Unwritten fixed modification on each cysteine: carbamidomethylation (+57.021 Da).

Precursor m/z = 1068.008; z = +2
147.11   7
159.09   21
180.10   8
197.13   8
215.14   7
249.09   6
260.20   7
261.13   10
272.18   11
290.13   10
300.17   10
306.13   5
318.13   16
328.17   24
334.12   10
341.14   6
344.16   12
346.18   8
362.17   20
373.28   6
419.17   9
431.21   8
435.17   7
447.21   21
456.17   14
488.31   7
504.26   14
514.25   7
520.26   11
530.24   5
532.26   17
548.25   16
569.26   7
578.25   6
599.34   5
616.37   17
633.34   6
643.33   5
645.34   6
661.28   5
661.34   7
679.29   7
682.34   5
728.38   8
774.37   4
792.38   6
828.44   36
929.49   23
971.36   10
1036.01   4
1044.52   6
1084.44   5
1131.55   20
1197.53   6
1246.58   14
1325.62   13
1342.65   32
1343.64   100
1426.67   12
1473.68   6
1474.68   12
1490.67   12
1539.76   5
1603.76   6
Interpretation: LTM[Oxidation]WIMPN[Deamidated]SDTPDQDLLK
Confidence: leaning, 70%
Alternatives: LTMWIM[Oxidation]PN[Deamidated]SDTPDQDLLK (doubtful, 20%); LTMW[Oxidation]IMPN[Deamidated]SDTPDQDLLK (doubtful, 5%)
The fragments leave the site open.
Taxon: Acetivibrio thermocellus
What each peak is (top candidate):
- 147.11: y1 +K
- 260.20: y2 +L
- 373.28: y3 +L
- 488.31: y4 +D
- 616.37: y5 +Q
- 828.44: y7 +PD
- 929.49: y8 +T
- 1044.52: y9 +D
- 1131.55: y10 +S
- 1246.58: y11 +N[Deamidated]
- 1343.64: y12 +P
- 1474.68: y13 +M
- 215.14: b2 +LT
- 362.17: b3 +M[Oxidation]
- 548.25: b4 +W
- 661.34: b5 +I
- 792.38: b6 +M
- 599.34: y5-NH3
- 514.25: y9-NH3++
- 1325.62: y12-H2O
- 197.13: b2-H2O
- 344.16: b3-H2O
- 530.24: b4-H2O
- 643.33: b5-H2O
- 728.38: b6-CH4SO
- 774.37: b6-H2O
- 520.26: a4
- 633.34: a5
- 1036.01: prec-CH4SO++
- 249.09: internal TM[Oxidation]
- 272.18: internal WI-CO
- 300.17: internal WI
- 306.13: internal M[Oxidation]W-CO
- 334.12: internal M[Oxidation]W
- 341.14: internal PDQ
- 431.21: internal WIM
- 435.17: internal TM[Oxidation]W
- 447.21: internal M[Oxidation]WI
- 456.17: internal PDQD
- 569.26: internal PDQDL
- 578.25: internal M[Oxidation]WIM
- 682.34: internal PDQDLL
- 159.09: immonium W

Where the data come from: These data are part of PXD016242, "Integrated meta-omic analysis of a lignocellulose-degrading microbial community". Experimental condition: organism: SEM1b microbial consortium (Ruminiclostridium thermocellum, Coprothermobacter proteolyticus, Methanothermobacter thermautotrophicus and others); material: cells from culture; medium: spruce cellulose medium; time: 18 h. Cleaved with trypsin. Peptides were fragmented with HCD and the spectra were recorded on Q Exactive.